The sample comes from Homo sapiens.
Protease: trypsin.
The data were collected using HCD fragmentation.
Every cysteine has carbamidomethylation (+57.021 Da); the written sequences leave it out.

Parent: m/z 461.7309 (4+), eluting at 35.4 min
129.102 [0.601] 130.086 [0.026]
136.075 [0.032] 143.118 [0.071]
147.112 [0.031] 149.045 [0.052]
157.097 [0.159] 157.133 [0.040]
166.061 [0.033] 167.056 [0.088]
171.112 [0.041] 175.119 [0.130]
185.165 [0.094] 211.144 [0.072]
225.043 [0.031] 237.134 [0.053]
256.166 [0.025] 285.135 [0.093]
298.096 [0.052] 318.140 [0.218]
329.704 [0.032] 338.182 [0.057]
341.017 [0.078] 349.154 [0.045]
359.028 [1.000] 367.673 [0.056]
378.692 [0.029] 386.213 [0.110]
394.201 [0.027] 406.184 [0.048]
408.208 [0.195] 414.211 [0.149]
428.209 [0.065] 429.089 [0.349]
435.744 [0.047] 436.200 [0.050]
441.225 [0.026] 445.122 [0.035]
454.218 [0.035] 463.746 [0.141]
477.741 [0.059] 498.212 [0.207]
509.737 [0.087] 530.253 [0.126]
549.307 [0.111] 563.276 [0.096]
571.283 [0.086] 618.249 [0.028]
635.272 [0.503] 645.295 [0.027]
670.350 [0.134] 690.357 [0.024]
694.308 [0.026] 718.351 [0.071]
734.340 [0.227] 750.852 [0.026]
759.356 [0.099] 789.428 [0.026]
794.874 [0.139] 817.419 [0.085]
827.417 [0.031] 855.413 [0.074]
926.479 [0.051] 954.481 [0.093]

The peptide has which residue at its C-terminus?
It is arginine (R).

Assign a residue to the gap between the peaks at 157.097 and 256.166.
The step is 99.069; valine (V) has residue mass 99.068 and matches it.

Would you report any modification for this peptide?
Yes. To be listed: carbamylation on the N-terminus.

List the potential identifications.
(+43.01)-IVALDRDFHVHCYR
Confidence: 99%

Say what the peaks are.
m/z 129.102: a1
m/z 136.075: imm(Y)
m/z 143.118: internal VA-CO
m/z 157.097: b1
m/z 171.112: internal VA
m/z 175.119: y1
m/z 237.134: internal HV
m/z 256.166: b2
m/z 285.135: internal FH
m/z 298.096: internal HC
m/z 318.140: y4 2+
m/z 338.182: y2
m/z 367.673: y5 2+
m/z 436.200: y6 2+
m/z 498.212: y3
m/z 509.737: y7 2+
m/z 530.253: y12 3+
m/z 563.276: y13 3+
m/z 618.249: y4-NH3
m/z 635.272: y4
m/z 645.295: y9 2+
m/z 694.308: y10-NH3 2+
m/z 734.340: y5
m/z 759.356: y11 2+
m/z 794.874: y12 2+

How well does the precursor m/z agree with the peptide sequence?
The calculated m/z comes out at 461.7310, for an error of -0.2 ppm.